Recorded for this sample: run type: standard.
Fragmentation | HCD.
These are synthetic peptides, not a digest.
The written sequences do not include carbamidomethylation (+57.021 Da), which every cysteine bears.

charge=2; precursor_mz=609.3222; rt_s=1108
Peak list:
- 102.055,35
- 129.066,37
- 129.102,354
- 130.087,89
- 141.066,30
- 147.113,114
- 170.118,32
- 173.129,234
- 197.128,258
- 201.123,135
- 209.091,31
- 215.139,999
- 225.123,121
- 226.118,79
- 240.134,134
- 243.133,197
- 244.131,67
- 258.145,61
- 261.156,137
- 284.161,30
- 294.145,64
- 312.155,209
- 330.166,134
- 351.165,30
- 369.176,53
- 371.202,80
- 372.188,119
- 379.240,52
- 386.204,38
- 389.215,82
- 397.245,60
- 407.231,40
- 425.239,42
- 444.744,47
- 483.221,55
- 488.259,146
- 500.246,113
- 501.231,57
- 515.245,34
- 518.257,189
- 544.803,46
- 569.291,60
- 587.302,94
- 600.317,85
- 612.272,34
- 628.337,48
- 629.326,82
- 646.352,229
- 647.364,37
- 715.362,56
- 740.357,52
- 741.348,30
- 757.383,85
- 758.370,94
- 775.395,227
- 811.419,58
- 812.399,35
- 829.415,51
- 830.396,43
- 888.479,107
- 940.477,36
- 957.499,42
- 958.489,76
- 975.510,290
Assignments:
mz,ion
102.055,a1
129.102,y1-H2O
130.087,y1-NH3
147.113,y1
173.129,internal LS-CO
201.123,internal LS
215.139,a2
225.123,b2-H2O
240.134,internal EK-H2O
243.133,b2
244.131,y2-NH3
258.145,internal EK
261.156,y2
312.155,b3-H2O
330.166,b3
371.202,y3-H2O
372.188,y3-NH3
386.204,internal KEQ
389.215,y3
425.239,b4-H2O
444.744,y7^2+
488.259,y8^2+
500.246,y4-H2O
501.231,y4-NH3
515.245,internal EKEQ
518.257,y4
544.803,y9^2+
600.317,precursor-H2O^2+
628.337,y5-H2O
629.326,y5-NH3
646.352,y5
757.383,y6-H2O
758.370,y6-NH3
775.395,y6
811.419,b7-H2O
812.399,b7-NH3
888.479,y7
958.489,y8-NH3
975.510,y8
Match: ELSLEKEQNK, probability 99%
Elemental formula: C51H88N14O20
Calculated monoisotopic mass: 1216.6299 Da
Precursor error: -0.1 ppm
Matched intensity: 80%
Bonds covered: 9 of 9
Observed mass: 1216.630 Da